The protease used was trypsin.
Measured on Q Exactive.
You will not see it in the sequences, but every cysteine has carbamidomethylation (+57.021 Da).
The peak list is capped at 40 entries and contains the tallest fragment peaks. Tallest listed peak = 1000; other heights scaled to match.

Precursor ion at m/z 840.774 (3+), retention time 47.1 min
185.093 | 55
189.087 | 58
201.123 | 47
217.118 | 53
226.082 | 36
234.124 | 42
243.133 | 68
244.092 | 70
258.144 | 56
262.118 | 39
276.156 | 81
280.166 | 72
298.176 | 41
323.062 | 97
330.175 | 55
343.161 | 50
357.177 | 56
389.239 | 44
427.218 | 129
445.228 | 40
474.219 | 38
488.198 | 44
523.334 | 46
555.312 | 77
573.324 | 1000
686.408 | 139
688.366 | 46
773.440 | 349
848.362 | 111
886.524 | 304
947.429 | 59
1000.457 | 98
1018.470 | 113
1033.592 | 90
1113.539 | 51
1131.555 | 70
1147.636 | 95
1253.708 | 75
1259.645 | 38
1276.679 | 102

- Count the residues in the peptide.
  A total of 23 residues.

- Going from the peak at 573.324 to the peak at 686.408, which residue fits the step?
  Gap: 113.084 | Match: leucine or isoleucine (L/I) | Residue mass: 113.084

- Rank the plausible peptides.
  TSSTEVNEVALLENFLSIPSIEK (99%)

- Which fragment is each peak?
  {"y2 +EK": 276.156, "y3 +I": 389.239, "y5 +PS": 573.324, "y6 +I": 686.408, "y7 +S": 773.440, "y8 +L": 886.524, "y9 +F": 1033.592, "y10 +N": 1147.636, "y11 +E": 1276.679, "b2 +TS": 189.087, "b8": 848.362, "b9 +V": 947.429, "b10 +A": 1018.470, "b11 +L": 1131.555, "y2-H2O": 258.144, "y5-H2O": 555.312, "y11-NH3": 1259.645, "b5-H2O": 488.198, "b10-H2O": 1000.457, "b11-H2O": 1113.539, "internal PS": 185.093, "internal LS": 201.123, "internal NE-H2O": 226.082, "internal NF-CO": 234.124, "internal LE": 243.133, "internal NE": 244.092, "internal NF": 262.118, "internal SIP-H2O": 280.166, "internal SIP": 298.176, "internal EVN": 343.161, "internal LEN": 357.177, "internal PSIE": 427.218}